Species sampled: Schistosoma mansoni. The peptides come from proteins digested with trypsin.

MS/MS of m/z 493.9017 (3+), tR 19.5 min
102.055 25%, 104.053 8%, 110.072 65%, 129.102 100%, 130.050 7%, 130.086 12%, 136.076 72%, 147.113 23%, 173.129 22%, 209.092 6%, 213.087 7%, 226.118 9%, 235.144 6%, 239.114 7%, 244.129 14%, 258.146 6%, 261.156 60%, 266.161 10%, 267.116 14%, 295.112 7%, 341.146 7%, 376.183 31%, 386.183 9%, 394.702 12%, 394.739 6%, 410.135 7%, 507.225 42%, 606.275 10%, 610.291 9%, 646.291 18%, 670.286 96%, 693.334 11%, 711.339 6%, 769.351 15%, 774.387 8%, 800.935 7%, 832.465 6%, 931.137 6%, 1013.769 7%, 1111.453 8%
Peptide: HKNTETVYMDNK
Confidence: 99%
Modifications: none; Mass error: +0.6 ppm; Intensity explained: 78%; Backbone bonds with an ion: 8 of 11; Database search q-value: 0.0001; Organism: Schistosoma mansoni
Fragment ions: {"102.055": "imm E", "104.053": "imm M", "110.072": "imm H", "129.102": "y1-H2O", "130.086": "y1-NH3", "136.076": "imm Y", "147.113": "y1", "244.129": "y2-NH3", "261.156": "y2", "266.161": "b2", "267.116": "YM-CO internal", "295.112": "YM internal", "376.183": "y3", "410.135": "YMD internal", "507.225": "y4", "610.291": "b5", "670.286": "y5", "693.334": "b6-H2O", "711.339": "b6", "769.351": "y6"}